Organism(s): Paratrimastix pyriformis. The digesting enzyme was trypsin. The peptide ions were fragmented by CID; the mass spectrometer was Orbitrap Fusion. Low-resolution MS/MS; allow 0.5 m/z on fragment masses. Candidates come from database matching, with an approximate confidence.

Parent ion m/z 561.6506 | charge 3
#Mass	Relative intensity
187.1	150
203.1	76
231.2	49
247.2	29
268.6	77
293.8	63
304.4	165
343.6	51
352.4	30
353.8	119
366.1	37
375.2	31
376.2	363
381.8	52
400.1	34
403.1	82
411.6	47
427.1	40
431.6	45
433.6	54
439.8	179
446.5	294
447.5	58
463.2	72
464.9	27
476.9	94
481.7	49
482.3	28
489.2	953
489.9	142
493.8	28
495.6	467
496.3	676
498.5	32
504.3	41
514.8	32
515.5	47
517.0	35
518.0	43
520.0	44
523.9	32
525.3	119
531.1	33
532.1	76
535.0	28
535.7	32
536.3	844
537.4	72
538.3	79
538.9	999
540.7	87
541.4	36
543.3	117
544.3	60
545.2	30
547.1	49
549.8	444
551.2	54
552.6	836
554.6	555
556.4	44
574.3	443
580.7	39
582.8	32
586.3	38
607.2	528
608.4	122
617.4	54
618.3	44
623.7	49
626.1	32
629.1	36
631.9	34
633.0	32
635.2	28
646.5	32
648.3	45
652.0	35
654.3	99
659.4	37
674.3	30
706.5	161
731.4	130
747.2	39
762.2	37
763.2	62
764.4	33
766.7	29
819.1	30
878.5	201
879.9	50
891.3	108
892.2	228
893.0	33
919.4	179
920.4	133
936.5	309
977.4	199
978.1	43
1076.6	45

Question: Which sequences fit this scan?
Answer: [TMT6plex]-DC[Carbamidomethyl]LIFVVAC[Carbamidomethyl]K[TMT6plex]
Assignment confidence: very strong

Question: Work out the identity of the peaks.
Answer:
* 304.4 = y3 2+
* 353.8 = y4 2+
* 376.2 = y1
* 403.1 = y5 2+
* 439.8 = b5 2+
* 476.9 = y6 2+
* 489.2 = b6 2+
* 536.3 = y2
* 537.4 = y2 iso1
* 538.9 = b7 2+
* 574.3 = b8 2+
* 607.2 = y3
* 608.4 = y3 iso1
* 654.3 = b9 2+
* 706.5 = y4
* 731.4 = b4
* 878.5 = b5
* 977.4 = b6
* 1076.6 = b7

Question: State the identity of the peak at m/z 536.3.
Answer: For m/z 536.3, the assignment is y2: the last 2 residues (CK), charge 1+.

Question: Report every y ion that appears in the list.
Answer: y1, y2, y3, y4, y5 and y6.